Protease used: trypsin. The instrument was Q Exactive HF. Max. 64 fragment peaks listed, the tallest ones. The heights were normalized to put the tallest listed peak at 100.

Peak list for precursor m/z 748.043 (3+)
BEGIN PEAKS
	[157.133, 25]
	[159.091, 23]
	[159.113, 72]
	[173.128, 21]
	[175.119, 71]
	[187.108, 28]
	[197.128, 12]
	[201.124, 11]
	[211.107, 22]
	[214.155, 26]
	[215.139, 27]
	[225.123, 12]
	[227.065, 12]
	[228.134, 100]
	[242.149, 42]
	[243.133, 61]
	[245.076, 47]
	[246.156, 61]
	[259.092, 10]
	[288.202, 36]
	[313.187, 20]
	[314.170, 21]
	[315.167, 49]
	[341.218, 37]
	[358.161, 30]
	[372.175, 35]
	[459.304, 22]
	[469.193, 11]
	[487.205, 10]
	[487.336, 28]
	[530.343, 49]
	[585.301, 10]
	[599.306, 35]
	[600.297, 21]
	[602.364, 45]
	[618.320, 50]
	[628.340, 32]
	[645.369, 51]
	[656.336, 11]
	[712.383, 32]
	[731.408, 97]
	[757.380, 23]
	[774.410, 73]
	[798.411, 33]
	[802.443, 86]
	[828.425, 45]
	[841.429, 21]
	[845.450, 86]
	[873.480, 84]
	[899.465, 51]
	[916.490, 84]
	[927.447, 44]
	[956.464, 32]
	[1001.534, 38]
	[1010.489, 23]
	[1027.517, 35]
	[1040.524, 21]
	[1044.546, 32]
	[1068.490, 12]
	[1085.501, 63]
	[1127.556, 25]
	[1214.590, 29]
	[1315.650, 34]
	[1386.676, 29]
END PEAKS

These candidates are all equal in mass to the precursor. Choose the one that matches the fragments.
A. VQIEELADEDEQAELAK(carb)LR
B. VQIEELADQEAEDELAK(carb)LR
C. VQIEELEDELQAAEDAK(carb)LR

C, VQIEELEDELQAAEDAK(carb)LR. A count of matched b and y ions gives 8 for A, 8 for B and 16 for C.

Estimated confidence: 90%
Explained peaks: 175.119 (y1), 211.107 (b2-NH3), 214.155 (internal QI-CO), 215.139 (internal IE-CO), 225.123 (internal IE-H2O), 227.065 (internal ED-H2O), 228.134 (b2), 242.149 (internal QI), 243.133 (internal IE), 245.076 (internal ED), 259.092 (internal EE), 288.202 (y2), 313.187 (internal LQA), 341.218 (b3), 358.161 (internal LED), 372.175 (internal IEE), 459.304 (y3), 487.205 (internal ELED), 530.343 (y4), 599.306 (b5), 628.340 (y5-NH3), 645.369 (y5), 712.383 (b6), 757.380 (y6-NH3), 774.410 (y6), 828.425 (y7-NH3), 841.429 (b7), 845.450 (y7), 899.465 (y8-NH3), 916.490 (y8), 956.464 (b8), 1027.517 (y9-NH3), 1044.546 (y9), 1085.501 (b9)